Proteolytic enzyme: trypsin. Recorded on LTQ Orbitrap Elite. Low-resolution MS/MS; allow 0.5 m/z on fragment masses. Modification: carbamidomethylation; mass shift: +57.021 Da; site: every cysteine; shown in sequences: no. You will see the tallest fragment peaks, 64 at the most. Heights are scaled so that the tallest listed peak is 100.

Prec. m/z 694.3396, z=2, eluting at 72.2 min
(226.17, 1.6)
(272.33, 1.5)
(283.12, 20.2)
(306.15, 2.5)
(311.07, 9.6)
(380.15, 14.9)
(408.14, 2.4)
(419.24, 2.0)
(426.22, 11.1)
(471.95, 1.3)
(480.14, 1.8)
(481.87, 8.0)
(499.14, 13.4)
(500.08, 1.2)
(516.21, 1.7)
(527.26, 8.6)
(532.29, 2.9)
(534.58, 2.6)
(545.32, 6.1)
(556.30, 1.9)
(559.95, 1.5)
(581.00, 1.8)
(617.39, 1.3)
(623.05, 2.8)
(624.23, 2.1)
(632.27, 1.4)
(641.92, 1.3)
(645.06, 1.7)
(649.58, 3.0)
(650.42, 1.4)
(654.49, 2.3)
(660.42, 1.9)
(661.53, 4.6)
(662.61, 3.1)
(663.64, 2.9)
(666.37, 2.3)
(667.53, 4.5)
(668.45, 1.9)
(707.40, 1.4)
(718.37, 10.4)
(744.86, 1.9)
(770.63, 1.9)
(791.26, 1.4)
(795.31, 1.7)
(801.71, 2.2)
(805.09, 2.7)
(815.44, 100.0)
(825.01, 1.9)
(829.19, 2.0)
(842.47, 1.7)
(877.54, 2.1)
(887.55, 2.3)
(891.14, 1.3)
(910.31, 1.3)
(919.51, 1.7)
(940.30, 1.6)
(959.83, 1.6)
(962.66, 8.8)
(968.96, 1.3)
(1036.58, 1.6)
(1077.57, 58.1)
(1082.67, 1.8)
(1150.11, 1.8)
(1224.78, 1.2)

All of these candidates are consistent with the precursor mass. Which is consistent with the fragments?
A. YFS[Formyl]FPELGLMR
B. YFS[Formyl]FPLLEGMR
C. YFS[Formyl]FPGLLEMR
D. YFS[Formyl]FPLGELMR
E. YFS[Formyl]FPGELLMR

Answer: E
b and y ions matched to peaks: 13 for A, 11 for B, 12 for C, 13 for D and 15 for E.

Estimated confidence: 90%
Assigned peaks: a2 at 283.12, y2 at 306.15, b2 at 311.07, b3-H2O at 408.14, b3 at 426.22, y8^2 at 481.87, y4 at 532.29, a4 at 545.32, y5 at 661.53, y6 at 718.37, y7 at 815.44, y8 at 962.66, y9 at 1077.57